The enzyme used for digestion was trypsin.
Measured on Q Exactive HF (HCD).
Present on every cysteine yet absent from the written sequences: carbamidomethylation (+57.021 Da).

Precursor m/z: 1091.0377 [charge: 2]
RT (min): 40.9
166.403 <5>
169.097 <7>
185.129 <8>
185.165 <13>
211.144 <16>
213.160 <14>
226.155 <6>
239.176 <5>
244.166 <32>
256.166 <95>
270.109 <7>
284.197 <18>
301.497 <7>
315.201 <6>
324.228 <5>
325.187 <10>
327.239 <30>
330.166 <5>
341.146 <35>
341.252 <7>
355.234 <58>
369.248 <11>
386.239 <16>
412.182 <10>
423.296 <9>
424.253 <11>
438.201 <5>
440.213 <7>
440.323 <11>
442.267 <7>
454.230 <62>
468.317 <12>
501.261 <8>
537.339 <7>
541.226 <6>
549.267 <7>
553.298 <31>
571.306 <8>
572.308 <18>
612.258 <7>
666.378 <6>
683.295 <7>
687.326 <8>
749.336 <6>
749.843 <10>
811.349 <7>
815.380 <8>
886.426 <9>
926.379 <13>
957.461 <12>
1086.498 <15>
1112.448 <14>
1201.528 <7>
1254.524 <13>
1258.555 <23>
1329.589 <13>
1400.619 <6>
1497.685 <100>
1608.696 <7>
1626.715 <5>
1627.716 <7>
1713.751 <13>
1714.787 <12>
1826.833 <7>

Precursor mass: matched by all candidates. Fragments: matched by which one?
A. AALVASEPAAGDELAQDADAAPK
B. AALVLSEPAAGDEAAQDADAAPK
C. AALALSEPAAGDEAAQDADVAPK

B; AALVLSEPAAGDEAAQDADAAPK.

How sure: 99%
Labelled peaks:
PA internal: 169.097
AL internal: 185.129
LV-28 internal: 185.165
LV internal: 213.160
y2-18: 226.155
y2: 244.166
b3: 256.166
ALV internal: 284.197
y3: 315.201
a4: 327.239
LSE internal: 330.166
b4: 355.234
y4: 386.239
PAAGD internal: 412.182
a5: 440.323
b5: 468.317
y5: 501.261
b6-18: 537.339
PAAGDE internal: 541.226
y6: 572.308
b7-18: 666.378
y7: 687.326
y16^2: 749.336
y16^2 isotope: 749.843
y8: 815.380
y9: 886.426
y10: 957.461
y11: 1086.498
y12: 1201.528
y13: 1258.555
y14: 1329.589
y15: 1400.619
y16: 1497.685
y17-18: 1608.696
y17: 1626.715
y17 isotope: 1627.716
y18: 1713.751
y19: 1826.833